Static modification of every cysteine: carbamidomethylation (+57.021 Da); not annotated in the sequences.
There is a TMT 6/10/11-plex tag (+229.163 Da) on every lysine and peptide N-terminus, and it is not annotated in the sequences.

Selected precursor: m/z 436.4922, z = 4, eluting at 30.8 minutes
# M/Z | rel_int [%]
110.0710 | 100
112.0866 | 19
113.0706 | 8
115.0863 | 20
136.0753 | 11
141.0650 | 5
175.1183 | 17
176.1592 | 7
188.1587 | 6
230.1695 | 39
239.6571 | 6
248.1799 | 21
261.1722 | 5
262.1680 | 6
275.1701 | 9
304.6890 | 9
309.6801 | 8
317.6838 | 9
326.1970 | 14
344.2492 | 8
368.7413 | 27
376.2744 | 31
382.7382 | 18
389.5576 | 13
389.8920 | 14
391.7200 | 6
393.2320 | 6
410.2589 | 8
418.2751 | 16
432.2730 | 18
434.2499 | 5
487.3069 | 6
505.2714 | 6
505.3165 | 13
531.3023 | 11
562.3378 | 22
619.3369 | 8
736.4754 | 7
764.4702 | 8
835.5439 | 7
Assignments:
| m/z | ion |
|---|---|
| 376.2744 | y1 |
| 505.3165 | y2 |
| 562.3378 | y3 |
| 262.1680 | b2++ |
| 326.1970 | b3++ |
| 764.4702 | b4 |
| 382.7382 | b4++ |
| 432.2730 | b5++ |
| 487.3069 | y2-H2O |
| 391.7200 | y5-H3PO4++ |
| 317.6838 | b3-NH3++ |
| 736.4754 | a4 |
| 110.0710 | imm(H) |
| 112.0866 | imm(R-NH3) |
| 230.1695 | whole tag |
ID: RHQLVHT[+79.9663]GEK - fairly confident, 90%
Formula: C67[13C]8H126N21[15N]2O22P | Precursor error: +0.1 ppm | Bonds covered: 7 of 9 | Stretches of unproven order: R1-H2, H6-T7

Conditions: Material from Homo sapiens was analysed. Sample conditions: strain: KKU-100; material: biliary tract cancer cells; extract: IMAC phosphopeptide enrichment. Digested with trypsin. The mass spectrometer was Q Exactive.